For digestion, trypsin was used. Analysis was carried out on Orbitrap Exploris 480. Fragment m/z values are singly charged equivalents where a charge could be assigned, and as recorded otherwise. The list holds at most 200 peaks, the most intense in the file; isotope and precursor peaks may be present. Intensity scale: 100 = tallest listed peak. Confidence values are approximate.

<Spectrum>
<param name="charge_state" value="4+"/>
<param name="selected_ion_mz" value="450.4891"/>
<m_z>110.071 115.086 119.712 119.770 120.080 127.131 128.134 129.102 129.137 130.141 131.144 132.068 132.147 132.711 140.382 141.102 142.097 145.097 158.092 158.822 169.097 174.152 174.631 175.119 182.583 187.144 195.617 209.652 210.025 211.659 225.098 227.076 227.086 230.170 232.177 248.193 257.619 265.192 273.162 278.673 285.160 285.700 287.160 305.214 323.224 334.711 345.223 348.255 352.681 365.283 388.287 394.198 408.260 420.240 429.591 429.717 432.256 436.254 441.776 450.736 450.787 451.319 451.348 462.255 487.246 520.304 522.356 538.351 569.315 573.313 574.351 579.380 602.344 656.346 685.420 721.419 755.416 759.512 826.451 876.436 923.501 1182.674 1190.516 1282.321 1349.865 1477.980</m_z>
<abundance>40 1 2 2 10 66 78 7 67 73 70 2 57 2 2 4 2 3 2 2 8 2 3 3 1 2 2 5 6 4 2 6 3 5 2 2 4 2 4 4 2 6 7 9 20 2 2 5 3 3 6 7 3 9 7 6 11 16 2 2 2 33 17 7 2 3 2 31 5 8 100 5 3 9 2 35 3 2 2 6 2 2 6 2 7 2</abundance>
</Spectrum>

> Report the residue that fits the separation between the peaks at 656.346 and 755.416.
They sit 99.070 apart, and that matches valine (V) (residue mass 99.068).

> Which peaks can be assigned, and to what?
128.134 reporter ion, 130.141 reporter ion, 131.144 reporter ion, 129.137 reporter ion, 127.131 reporter ion, 132.147 reporter ion, 110.071 H immonium, 436.254 b1, 432.256 y4, 305.214 whole tag, 656.346 y6, 573.313 b2, 462.255 y9^2+, 287.160 b2^2+, 394.198 b4-H2O^2+, 429.717 b5-H2O^2+, 876.436 b5, 569.315 y5, 408.260 a1, 175.119 y1, 352.681 b3^2+, 755.416 y7, 826.451 y8, 923.501 y9, 345.223 y3, 285.160 y5^2+, 158.092 y1-NH3, 487.246 b6^2+

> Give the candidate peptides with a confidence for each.
[+304.2071]-MHMTAPAVSHSLGR
Estimated confidence: almost certain